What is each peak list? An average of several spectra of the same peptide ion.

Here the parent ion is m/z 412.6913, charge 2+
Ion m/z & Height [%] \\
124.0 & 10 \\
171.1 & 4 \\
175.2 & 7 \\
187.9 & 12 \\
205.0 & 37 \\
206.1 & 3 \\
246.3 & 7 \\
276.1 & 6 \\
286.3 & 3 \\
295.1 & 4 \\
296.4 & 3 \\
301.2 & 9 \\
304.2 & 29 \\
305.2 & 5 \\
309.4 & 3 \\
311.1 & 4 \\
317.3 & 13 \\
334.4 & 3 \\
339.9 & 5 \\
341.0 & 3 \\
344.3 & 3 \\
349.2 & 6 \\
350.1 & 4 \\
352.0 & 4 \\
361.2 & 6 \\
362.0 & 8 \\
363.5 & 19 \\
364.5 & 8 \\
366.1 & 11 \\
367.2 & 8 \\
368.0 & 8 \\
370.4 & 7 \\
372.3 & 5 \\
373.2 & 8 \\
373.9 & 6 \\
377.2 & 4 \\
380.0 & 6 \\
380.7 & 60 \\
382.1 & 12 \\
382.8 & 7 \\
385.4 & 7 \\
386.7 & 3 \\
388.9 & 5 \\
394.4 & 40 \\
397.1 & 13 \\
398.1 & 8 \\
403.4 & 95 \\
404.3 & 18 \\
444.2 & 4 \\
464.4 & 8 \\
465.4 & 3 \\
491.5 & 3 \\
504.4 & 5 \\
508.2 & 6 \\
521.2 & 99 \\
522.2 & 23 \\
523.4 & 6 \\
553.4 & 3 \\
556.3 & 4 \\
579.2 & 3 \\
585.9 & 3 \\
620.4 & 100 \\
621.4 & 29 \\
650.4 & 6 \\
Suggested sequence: GM[Oxidation]VGM[Oxidation]AAR
Confidence: very high, 99%
Explained intensity: 55%
Protein: Bifunctional aspartokinase/homoserine dehydrogenase 1 (thrA, P00561)
Species: Escherichia coli
Fragment ions: 175.2 -> y1 | 205.0 -> b2 | 246.3 -> y2 | 286.3 -> b3-H2O | 304.2 -> b3 | 317.3 -> y3 | 361.2 -> b4 | 403.4 -> precursor-H2O++ | 464.4 -> y4 | 465.4 -> y4 isotope | 508.2 -> b5 | 521.2 -> y5 | 522.2 -> y5 isotope | 579.2 -> b6 | 620.4 -> y6 | 621.4 -> y6 isotope | 650.4 -> b7

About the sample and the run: The sample comes from Escherichia coli. The data were collected using CID fragmentation. Fragment m/z values are accurate only to about 0.5.